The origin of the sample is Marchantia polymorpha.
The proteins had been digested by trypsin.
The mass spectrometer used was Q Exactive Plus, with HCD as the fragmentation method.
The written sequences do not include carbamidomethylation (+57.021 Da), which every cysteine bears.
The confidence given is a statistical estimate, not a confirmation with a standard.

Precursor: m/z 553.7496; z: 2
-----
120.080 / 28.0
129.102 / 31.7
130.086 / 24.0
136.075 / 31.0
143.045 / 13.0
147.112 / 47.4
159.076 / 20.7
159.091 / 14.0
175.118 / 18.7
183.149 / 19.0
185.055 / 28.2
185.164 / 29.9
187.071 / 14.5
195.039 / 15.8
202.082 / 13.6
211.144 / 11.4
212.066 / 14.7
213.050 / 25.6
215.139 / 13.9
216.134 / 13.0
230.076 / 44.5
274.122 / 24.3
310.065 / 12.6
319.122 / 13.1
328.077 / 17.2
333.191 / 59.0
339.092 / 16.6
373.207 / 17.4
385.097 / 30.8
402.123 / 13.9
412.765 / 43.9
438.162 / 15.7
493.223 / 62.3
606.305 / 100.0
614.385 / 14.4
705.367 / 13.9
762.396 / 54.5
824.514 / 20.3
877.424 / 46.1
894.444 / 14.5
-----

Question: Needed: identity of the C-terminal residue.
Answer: Residue: lysine (K).

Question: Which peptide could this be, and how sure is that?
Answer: DNDGVLCWK [99%]

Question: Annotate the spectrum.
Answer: 606.305 (y4); 493.223 (y3); 333.191 (y2); 762.396 (y6); 147.112 (y1); 877.424 (y7); 230.076 (b2); 129.102 (y1-H2O); 385.097 (b4-NH3); 213.050 (b2-NH3); 274.122 (internal LC); 130.086 (y1-NH3); 328.077 (b3-NH3); 212.066 (b2-H2O); 159.091 (immonium W); 402.123 (b4); 705.367 (y5); 202.082 (a2)

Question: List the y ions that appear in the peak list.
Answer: y1, y2, y3, y4, y5, y6 and y7.